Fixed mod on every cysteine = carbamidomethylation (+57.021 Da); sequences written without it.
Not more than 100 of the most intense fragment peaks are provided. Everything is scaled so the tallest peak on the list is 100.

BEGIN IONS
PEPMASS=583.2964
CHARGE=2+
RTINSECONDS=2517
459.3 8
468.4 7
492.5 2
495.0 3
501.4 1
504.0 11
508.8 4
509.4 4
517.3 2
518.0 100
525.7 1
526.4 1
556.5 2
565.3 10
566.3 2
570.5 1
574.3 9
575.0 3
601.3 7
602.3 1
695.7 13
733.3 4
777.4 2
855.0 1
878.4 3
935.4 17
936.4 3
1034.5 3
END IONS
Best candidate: HLEANPDTGVL (99%)
Formula: C50H80N14O18
Intensity explained: 77%
Bonds covered: 5 of 10
Protein: Fibronectin (FN1, P02751)
Protein positions: 1181-1191
Neutral mass: 1164.578 Da
Fragment ions: b9-H2O²⁺ 459.3, b9²⁺ 468.4, b10²⁺ 518.0, b5 565.3, b5 M+1 566.3, parent-H2O²⁺ 574.3, y6 601.3, y6 M+1 602.3, b7 777.4, b8 878.4, b9 935.4, b9 M+1 936.4, b10 1034.5

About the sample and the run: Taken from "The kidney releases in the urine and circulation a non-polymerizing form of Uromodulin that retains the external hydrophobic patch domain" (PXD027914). The material is from Homo sapiens. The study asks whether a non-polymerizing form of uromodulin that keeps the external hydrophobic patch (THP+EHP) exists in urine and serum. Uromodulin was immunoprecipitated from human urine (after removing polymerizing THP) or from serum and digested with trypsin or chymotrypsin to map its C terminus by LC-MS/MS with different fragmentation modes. Conditions of this sample: method: Orbitrap Fusion Lumos, chymotrypsin digest, CID. Proteolysis: chymotrypsin. These are CID spectra. Low-resolution MS/MS; allow 0.5 m/z on fragment masses.